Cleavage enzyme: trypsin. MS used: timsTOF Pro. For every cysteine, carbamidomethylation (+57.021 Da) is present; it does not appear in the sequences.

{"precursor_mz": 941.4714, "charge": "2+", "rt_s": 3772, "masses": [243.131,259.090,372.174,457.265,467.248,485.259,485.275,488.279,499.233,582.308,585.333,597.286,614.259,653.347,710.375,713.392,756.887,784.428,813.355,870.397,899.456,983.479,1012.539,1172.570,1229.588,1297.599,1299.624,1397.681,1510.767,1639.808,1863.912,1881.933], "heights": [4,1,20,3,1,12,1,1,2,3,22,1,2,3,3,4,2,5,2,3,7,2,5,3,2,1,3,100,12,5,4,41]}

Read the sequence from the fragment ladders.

The precursor is at m/z 941.4714, its charge is 2+, and its neutral mass is 1880.928 Da.

y fragments, read from the C-terminus, starting with one water and one proton (19.018):
y? 488.279: +469.261 = a gap, left open
y? 585.333: +97.054 = P
y? 713.392: +128.059 = Q
y? 784.428: +71.036 = A
y? 899.456: +115.028 = D
y? 1012.539: +113.083 = L/I
y? 1172.570: +160.031 = C(+57.02)
y? 1229.588: +57.018 = G
y? 1397.681: +168.093 = maybe A + P; order not shown
y? 1510.767: +113.086 = L/I
y? 1639.808: +129.041 = E
Subtracting the last y ion from MH+: 242.13 = maybe E + L/I, or K + N; order not shown

b series, read from the N-terminus, beginning at a proton (1.007):
b2 243.131: +242.124 = maybe E + L/I, or K + N; order not shown
b3 372.174: +129.043 = E
b4 485.259: +113.085 = L/I
b5 582.308: +97.049 = P
b6 653.347: +71.039 = A
b7 710.375: +57.028 = G
b8 870.397: +160.022 = C(+57.02)
b9 983.479: +113.082 = L/I
b? 1297.599: +314.120 = maybe Q + W; order not shown

The steps fix (242.124 Da)ELPAGCLDAQP(469.261 Da), where a mass stands for residues that they leave open. Read L as L or I.

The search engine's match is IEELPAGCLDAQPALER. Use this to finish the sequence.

242.124: IE, 242.127 by calculation
469.261: ALER, 469.265 by calculation
Calculated mass 1880.930 Da; observed 1880.928 Da.

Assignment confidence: confident, 99%
Marked peaks: 243.131 = b2; 259.090 = internal EE; 372.174 = b3; 457.265 = a4; 467.248 = b4-H2O; 485.259 = b4; 488.279 = y4; 499.233 = internal PAGCL; 582.308 = b5; 585.333 = y5; 614.259 = internal PAGCLD; 653.347 = b6; 710.375 = b7; 713.392 = y6; 784.428 = y7; 870.397 = b8; 899.456 = y8; 983.479 = b9; 1012.539 = y9; 1172.570 = y10; 1229.588 = y11; 1297.599 = b12; 1397.681 = y13; 1510.767 = y14; 1639.808 = y15; 1881.933 = precursor